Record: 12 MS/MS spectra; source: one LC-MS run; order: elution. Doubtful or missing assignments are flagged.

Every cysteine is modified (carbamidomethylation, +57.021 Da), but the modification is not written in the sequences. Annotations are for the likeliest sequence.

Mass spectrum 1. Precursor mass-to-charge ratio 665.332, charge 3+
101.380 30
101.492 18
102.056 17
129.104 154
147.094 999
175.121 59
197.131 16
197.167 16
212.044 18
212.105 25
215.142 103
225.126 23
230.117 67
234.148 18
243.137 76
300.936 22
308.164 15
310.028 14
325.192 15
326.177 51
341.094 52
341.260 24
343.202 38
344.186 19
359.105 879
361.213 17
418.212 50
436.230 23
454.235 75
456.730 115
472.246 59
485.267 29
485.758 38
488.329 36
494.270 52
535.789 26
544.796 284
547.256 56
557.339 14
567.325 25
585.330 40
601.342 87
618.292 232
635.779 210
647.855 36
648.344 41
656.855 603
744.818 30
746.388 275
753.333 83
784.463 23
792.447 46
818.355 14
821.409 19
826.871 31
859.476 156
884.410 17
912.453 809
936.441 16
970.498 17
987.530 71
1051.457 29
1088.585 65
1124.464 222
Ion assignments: imm E 102.056; y1-H2O 129.104; y2 234.148; b3 341.260; b4 488.329; y13-NH3^2+ 744.818; y13^2+ 753.333; y14-NH3^2+ 818.355; y7 821.409; y14^2+ 826.871; y8 936.441; y9 1051.457
Top hit: KVIFPNNEDDSNEEKSK isolated at M+1 [0.85]
PTMs: none | Protein: CamS family sex pheromone protein (RAK27_08380, A0AAW9K4Q2) | Protein positions: 269-285

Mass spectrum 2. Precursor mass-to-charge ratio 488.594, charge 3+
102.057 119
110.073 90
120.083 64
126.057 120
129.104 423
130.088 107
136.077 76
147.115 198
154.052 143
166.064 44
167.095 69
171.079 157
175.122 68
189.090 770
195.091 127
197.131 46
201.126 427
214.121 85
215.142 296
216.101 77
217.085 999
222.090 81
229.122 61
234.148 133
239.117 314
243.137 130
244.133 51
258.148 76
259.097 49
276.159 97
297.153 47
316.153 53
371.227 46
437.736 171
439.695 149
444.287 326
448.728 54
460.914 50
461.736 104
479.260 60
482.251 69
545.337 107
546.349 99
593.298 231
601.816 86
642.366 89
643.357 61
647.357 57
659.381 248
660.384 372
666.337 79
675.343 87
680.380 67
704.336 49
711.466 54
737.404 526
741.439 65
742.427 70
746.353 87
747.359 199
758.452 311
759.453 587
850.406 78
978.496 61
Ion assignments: imm E 102.057; y1-H2O 129.104; y1-NH3 130.088; imm Y 136.077; y1 147.115; a2 215.142; b2 243.137; y2-H2O 258.148; y2 276.159; y5^2+ 297.153; precursor-H2O^3+ 482.251; y5 593.298; y10-H2O^2+ 601.816; y11-H2O^2+ 666.337; y11^2+ 675.343; y6-NH3 704.336; y7 850.406; y8 978.496
Top hit: LEELKEQPGYEK isolated at M+1 [0.99]
PTMs: none | Protein: Ribokinase (rbsK, A0AAW9K6Q3) | Protein positions: 285-296

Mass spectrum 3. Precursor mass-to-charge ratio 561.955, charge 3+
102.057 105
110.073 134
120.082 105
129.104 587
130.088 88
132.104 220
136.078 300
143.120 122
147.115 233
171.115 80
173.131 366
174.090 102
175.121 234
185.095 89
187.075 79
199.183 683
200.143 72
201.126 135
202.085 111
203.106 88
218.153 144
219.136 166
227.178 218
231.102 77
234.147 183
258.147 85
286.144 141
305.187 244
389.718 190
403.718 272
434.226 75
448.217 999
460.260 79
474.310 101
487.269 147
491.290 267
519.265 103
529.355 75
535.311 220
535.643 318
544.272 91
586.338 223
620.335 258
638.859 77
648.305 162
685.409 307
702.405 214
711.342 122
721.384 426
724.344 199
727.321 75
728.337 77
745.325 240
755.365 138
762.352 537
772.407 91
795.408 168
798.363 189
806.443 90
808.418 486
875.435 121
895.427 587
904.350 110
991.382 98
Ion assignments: imm E 102.057; imm F 120.082; y1-H2O 129.104; y1-NH3 130.088; y1 147.115; y2 234.147; int(SVA) 258.147; y3 305.187; y5 491.290; b4 519.265; y6 620.335; b5 648.305; y7 721.384; b6-NH3 745.325; b6 762.352; y8 808.418; b7 875.435
Top hit: KQFDENLSTESVASK isolated at M+1 [0.99]
PTMs: none | Protein: Transglycosylase domain-containing protein (RAK27_06790, A0AAW9JXX1) | Protein positions: 96-110

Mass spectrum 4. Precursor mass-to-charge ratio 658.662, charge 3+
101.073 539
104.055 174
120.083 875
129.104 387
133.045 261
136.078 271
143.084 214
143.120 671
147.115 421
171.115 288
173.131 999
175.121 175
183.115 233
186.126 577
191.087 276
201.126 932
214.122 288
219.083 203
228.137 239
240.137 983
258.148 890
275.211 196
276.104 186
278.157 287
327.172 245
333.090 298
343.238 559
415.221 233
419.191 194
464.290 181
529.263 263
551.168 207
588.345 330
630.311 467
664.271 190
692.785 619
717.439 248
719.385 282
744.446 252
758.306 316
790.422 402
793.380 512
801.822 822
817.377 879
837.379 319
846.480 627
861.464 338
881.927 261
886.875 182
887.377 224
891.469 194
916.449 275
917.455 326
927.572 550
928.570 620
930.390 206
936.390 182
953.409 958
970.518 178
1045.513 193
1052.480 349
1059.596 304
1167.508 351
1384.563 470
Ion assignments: imm Q 101.073; imm M 104.055; imm F 120.083; y1-H2O 129.104; imm Y 136.078; y1 147.115; b7^2+ 419.191; y6 588.345; y7 719.385; y8 790.422; b7 837.379; y9 861.464
Top hit: RM(+15.99)QYGQGFQAAMGAEAIK isolated at M+1 [0.85]
PTMs: oxidation on M2 | Protein: DNA-directed RNA polymerase subunit beta' (rpoC, A0AAW9JXY1) | Protein positions: 159-176

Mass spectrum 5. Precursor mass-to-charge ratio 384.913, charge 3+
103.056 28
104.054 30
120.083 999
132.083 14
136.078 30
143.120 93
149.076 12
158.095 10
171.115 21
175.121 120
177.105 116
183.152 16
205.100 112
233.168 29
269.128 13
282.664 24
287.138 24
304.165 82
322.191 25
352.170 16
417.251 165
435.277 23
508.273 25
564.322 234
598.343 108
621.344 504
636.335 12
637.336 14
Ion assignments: none made
Top hit: no peptide assigned

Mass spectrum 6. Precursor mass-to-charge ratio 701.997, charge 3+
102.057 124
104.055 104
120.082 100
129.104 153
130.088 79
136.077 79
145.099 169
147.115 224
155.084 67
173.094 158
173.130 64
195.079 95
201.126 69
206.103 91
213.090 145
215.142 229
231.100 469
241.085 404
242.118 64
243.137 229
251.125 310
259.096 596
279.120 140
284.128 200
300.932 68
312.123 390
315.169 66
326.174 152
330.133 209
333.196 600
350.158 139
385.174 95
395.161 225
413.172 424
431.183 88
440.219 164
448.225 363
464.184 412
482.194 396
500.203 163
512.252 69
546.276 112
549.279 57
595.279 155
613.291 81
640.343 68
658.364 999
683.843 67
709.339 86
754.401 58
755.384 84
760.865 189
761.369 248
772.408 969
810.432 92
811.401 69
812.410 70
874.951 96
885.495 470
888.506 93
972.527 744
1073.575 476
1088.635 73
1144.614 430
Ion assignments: imm E 102.057; imm M 104.055; imm F 120.082; y1-H2O 129.104; y1-NH3 130.088; y1 147.115; a2 251.125; b2 279.120; b3 350.158; y14^2+ 760.865; y14^2+ isotope 761.369
Top hit: MFAMTPGAATAMCDKLEEK isolated at M+2 [0.30]

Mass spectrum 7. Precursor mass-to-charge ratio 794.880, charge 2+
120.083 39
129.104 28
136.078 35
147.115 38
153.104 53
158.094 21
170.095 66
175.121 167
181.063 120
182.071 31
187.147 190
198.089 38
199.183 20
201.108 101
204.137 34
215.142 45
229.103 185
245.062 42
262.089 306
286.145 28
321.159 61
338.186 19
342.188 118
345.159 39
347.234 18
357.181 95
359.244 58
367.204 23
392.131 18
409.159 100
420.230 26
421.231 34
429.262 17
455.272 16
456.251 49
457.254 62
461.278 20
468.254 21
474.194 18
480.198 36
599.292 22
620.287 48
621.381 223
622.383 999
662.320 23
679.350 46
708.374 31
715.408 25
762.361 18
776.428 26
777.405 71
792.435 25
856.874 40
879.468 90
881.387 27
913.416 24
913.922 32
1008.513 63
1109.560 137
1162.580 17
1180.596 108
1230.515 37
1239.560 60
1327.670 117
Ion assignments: imm F 120.083; y1-H2O 129.104; y1 147.115; b2-CH4SO 198.089; b2-NH3 245.062; b2 262.089; b3-CH4SO 345.159; y3 347.234; b3-NH3 392.131; b3 409.159; y4 461.278; b4 480.198; y5-NH3 662.320; y5 679.350; y6 792.435; y7 879.468; y8 1008.513; y9 1109.560; y10-H2O 1162.580; y10 1180.596; y11 1327.670
Top hit: NM(+15.99)FATESIW(+31.99)NSIK [0.90]
PTMs: oxidation on M2 and dioxidation on W9

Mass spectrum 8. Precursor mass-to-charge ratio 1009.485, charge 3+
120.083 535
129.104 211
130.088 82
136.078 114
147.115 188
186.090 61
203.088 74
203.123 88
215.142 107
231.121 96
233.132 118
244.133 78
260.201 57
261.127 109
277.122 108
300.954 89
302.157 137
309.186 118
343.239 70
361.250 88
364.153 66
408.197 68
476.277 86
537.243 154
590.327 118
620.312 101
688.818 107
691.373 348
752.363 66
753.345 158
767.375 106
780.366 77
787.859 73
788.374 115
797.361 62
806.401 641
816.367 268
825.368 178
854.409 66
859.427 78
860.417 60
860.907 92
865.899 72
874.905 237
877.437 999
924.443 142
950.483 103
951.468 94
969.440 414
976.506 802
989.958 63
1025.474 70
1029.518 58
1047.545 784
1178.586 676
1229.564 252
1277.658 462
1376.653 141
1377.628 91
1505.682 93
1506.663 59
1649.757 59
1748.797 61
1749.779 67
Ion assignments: imm F 120.083; y1-H2O 129.104; y1-NH3 130.088; imm Y 136.078; y1 147.115; int(MA) 203.088; int(VM-CO) 203.123; int(TI) 215.142; int(VM) 231.121; int(PY-CO) 233.132; int(SGV) 244.133; y2 260.201; int(PY) 261.127; int(FE) 277.122; int(VMA) 302.157; y3-H2O 343.239; y3 361.250; int(TFD) 364.153; int(PYF) 408.197; y4 476.277; int(PYFE) 537.243; y5 590.327; b5 620.312; b11^2+ 688.818; y6 691.373; b12^2+ 753.345; b6 767.375; b13-H2O^2+ 787.859; y7 806.401; b14-H2O^2+ 816.367; b14^2+ 825.368; b7 854.409; y8-H2O 859.427; y8-NH3 860.417; b15-H2O^2+ 865.899; b15^2+ 874.905; y8 877.437; b16^2+ 924.443; b8 969.440; y9 976.506; b17^2+ 989.958; b18^2+ 1025.474; y10 1047.545; y11 1178.586; b10 1229.564; y12 1277.658; b12 1505.682; b15 1748.797
Top hit: KQTFDFSDPYFESGVVMAVADTNDTIK isolated at M+1 [0.99]
PTMs: none | Protein: Amino acid ABC transporter substrate-binding protein/permease (RAK27_02840, A0AAW9K1D5) | Protein positions: 109-135

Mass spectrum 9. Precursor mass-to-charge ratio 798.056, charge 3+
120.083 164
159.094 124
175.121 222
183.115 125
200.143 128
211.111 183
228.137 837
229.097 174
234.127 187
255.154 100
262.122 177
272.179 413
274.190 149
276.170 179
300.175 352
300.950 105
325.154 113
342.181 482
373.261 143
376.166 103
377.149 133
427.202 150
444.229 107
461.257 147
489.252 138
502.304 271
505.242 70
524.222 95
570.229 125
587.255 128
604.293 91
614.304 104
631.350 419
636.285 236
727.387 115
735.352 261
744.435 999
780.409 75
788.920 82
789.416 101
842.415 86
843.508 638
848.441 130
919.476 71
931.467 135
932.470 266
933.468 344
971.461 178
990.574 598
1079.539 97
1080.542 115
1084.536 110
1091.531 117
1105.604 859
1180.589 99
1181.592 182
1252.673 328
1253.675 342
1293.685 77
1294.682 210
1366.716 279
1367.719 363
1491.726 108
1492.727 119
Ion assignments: imm F 120.083; y1 175.121; y2 276.170; y4 505.242; b5 614.304; y5 636.285; b6 727.387; y6 735.352; b7 842.415; y7 848.441; y8 919.476; b8 971.461; b9 1084.536; y10 1091.531
Top hit: HFTDILDELSEGDALVMNDTR isolated at M+1 [0.90]
PTMs: none | Protein: S-adenosylmethionine:tRNA ribosyltransferase-isomerase (queA, A0AAW9K4V4) | Protein positions: 43-63

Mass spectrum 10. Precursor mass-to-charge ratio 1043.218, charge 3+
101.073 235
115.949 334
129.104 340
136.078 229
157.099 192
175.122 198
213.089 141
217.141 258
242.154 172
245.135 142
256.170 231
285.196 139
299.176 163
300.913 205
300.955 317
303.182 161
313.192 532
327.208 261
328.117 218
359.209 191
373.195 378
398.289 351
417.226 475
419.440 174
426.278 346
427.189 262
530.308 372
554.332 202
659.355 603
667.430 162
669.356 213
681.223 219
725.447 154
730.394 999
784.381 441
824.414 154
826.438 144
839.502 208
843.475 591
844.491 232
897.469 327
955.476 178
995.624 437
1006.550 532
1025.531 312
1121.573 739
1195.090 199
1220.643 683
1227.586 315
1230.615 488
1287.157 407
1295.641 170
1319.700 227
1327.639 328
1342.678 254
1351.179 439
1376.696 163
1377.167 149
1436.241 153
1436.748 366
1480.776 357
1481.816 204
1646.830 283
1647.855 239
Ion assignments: imm Q 101.073; a2 129.104; imm Y 136.078; b2 157.099; y1 175.122; int(PD) 213.089; int(IQ) 242.154; b3 256.170; a4 285.196; int(GIQ) 299.176; y2 303.182; b4 313.192; int(PDD) 328.117; y3 417.226; b5 426.278; int(PDDV) 427.189; y4 530.308; b6 554.332; y5 659.355; b7 667.430; y6 730.394; b9 839.502; y7 843.475; b10 995.624; y8 1006.550; y9 1121.573; y20^2+ 1195.090; y10 1220.643; y21^2+ 1230.615; y22^2+ 1287.157; y11 1319.700; y23-NH3^2+ 1342.678; y23^2+ 1351.179; y25^2+ 1436.241; y25^2+ isotope 1436.748; y14 1646.830
Top hit: GVVGIQIATRPDCLPDDVVDYLAELNQR isolated at M+1 [0.99]
PTMs: only the fixed ones

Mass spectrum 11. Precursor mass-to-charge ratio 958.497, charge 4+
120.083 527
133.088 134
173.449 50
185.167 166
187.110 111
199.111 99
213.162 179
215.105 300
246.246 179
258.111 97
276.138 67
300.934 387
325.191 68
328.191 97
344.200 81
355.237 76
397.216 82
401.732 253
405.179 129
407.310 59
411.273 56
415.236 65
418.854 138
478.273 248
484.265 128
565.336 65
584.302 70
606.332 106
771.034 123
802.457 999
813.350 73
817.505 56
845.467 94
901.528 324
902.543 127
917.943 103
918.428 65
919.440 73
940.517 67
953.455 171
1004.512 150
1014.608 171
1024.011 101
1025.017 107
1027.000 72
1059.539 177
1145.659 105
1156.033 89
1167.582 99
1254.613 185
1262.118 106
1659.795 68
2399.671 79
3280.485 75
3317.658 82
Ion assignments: imm F 120.083; a2 185.167; int(PT) 199.111; b2 213.162; int(QE) 258.111; int(FQ) 276.138; int(PVGA) 325.191; y7-H2O^2+ 344.200; int(DAPI) 397.216; y8^2+ 401.732; int(FQE) 405.179; y4 478.273; y6 606.332; y8 802.457; y9 901.528; b18-H2O^2+ 917.943; b18-NH3^2+ 918.428; y10 1014.608; y11 1145.659
Top hit: VLPTPM(+15.99)MNIIN(+0.98)GGSHSDAPIAFQEFMIVPVGAPSFK isolated at M+1 [0.30]; alternatively VLPTPMM(+15.99)NIINGGSHSDAPIAFQEFMIVPVGAPSFK isolated at M+2 [0.10]; alternatively VLPTPM(+15.99)MNIINGGSHSDAPIAFQEFMIVPVGAPSFK isolated at M+2 [0.10]; alternatively VLPTPM(+15.99)MN(+0.98)IINGGSHSDAPIAFQEFMIVPVGAPSFK isolated at M+1 [0.05]

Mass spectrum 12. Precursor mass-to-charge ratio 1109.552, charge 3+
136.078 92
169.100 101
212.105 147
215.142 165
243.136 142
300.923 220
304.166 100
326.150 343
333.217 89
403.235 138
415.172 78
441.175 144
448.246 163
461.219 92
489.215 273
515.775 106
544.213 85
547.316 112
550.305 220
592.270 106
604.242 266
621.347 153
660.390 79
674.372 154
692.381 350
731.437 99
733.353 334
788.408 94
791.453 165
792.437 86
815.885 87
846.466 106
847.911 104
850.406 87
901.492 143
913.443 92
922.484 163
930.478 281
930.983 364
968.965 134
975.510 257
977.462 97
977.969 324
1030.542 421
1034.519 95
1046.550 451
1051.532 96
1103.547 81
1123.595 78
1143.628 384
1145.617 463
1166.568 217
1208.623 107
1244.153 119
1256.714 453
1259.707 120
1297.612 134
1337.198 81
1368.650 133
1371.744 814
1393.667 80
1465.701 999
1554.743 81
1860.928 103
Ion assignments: imm Y 136.078; int(PA) 169.100; int(PN) 212.105; int(IE-CO) 215.142; int(IE) 243.136; y2 304.166; int(PNN) 326.150; y3 403.235; int(PAMD) 415.172; int(DPNN) 441.175; int(PNNY) 489.215; b9^2+ 515.775; int(PAMDE) 544.213; y4 550.305; y5 621.347; b6 674.372; y6 692.381; y13^2+ 733.353; b7 788.408; y7 791.453; b8 901.492; y8 922.484; b16^2+ 930.478; b16^2+ isotope 930.983; y17^2+ 977.462; y17^2+ isotope 977.969; b9 1030.542; y9-NH3 1034.519; y9 1051.532; b10 1143.628; y10 1166.568; b11 1256.714; y11 1297.612; y12 1368.650; b12 1371.744; y13 1465.701
Top hit: RGFVVDNIEIIDPNNYPAMDEMVAAFVER isolated at M+2 [0.70]; alternatively RGFVVDNIEIIDPN(+0.98)NYPAMDEMVAAFVER isolated at M+1 [0.15]; alternatively RGFVVDNIEIIDPNN(+0.98)YPAMDEMVAAFVER isolated at M+1 [0.10]
The 1 Da shift has two readings: isotope or deamidation.
Protein: Phosphate acetyltransferase (pta, A0AAW9JQK3) | Protein positions: 59-87

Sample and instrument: Sample details: material: bacterial cells; medium: meat simulation medium; time: exponential growth phase. Enzyme: trypsin. Mass spectrometer: Q Exactive HF-X. Fragmentation method: HCD.